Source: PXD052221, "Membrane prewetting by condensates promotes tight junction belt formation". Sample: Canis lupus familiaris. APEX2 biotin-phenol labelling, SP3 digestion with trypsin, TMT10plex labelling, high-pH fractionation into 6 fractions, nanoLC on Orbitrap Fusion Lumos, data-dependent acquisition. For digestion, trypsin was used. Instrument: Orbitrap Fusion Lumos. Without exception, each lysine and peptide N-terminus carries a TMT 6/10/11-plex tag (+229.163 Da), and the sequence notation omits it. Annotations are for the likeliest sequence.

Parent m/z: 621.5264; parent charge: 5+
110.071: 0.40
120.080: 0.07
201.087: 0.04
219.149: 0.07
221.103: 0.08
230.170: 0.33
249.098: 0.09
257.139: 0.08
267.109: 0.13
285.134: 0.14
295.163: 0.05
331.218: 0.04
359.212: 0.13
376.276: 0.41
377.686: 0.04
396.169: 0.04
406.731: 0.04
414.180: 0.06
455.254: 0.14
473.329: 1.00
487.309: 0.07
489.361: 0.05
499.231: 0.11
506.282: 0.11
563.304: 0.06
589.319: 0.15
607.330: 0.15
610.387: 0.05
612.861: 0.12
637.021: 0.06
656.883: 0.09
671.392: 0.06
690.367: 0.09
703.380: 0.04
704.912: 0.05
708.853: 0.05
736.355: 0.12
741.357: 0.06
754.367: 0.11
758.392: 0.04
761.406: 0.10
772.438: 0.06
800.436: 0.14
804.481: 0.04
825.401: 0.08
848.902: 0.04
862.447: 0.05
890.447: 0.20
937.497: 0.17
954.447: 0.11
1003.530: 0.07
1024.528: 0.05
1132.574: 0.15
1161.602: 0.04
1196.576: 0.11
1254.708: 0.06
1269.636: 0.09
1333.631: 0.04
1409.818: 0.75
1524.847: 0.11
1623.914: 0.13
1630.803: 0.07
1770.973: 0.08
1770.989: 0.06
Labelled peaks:
376.276,y(1) +K
473.329,y(2) +P
610.387,y(3) +H
656.883,y(7)++
1409.818,y(8) +P
1524.847,y(9) +D
1623.914,y(10) +V
1770.973,y(11) +F
359.212,b(1) +E
506.282,b(2) +F
607.330,b(3) +T
754.367,b(4) +M(ox)
825.401,b(5) +A
954.447,b(6) +E
1196.576,b(8) +IE
1333.631,b(9) +H
589.319,b(3)-H2O
690.367,b(4)-CH4SO
736.355,b(4)-H2O
761.406,b(5)-CH4SO
890.447,b(6)-CH4SO
1003.530,b(7)-CH4SO
1132.574,b(8)-CH4SO
1269.636,b(9)-CH4SO
1630.803,b(12)-CH4SO
331.218,a(1)
201.087,int(AE)
249.098,int(EH-H2O)
257.139,int(HF-CO)
267.109,int(EH)
285.134,int(HF)
396.169,int(EHF-H2O)
414.180,int(EHF)
487.309,int(EK)
499.231,int(HFVD)
671.392,int(PSEK)
703.380,int(SEKE)
800.436,int(PSEKE)
937.497,int(PSEKEH)
110.071,H immonium
120.080,F immonium
230.170,whole tag
Ranked matches:
* EFTM(ox)AEIEHFVDPSEKEHPK, 0.99
Chemical formula: C131[13C]12H218N29[15N]3O42S; Precursor error: +0.5 ppm; Intensity explained: 84%; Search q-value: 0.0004; Source protein: Glycine--tRNA ligase (GARS1, A0A8C0MSY5); Protein positions: 395-414; Organism: Canis lupus